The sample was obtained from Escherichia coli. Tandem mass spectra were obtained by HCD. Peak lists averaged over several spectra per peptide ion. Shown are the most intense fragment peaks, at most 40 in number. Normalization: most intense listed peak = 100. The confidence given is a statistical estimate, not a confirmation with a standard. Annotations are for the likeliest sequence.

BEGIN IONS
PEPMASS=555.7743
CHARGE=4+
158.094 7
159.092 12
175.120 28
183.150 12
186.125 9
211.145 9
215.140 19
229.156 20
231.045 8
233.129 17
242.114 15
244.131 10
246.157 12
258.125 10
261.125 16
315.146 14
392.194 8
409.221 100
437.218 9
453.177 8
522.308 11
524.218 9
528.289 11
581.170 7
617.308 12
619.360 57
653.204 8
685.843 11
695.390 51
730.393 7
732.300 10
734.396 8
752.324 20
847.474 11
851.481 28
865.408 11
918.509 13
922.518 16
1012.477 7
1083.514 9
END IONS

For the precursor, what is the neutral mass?
Subtract 1.00728 from the m/z and multiply the result by 4: 2219.068 Da.

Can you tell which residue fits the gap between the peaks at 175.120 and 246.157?
Measured gap 71.037 versus residue mass 71.037: a match to alanine (A).

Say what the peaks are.
175.120 y1 | 246.157 y2 | 409.221 y3 | 522.308 y4 | 619.360 y5 | 847.474 y7 | 918.509 y8 | 528.289 y9++ | 685.843 y12++ | 158.094 y1-NH3 | 392.194 y3-NH3 | 183.150 internal PI-CO | 186.125 internal GK | 211.145 internal PI | 437.218 internal HALD | 453.177 internal DAEH

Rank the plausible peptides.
{"EGKTCAFIDAEHALDPIYAR": "99%"}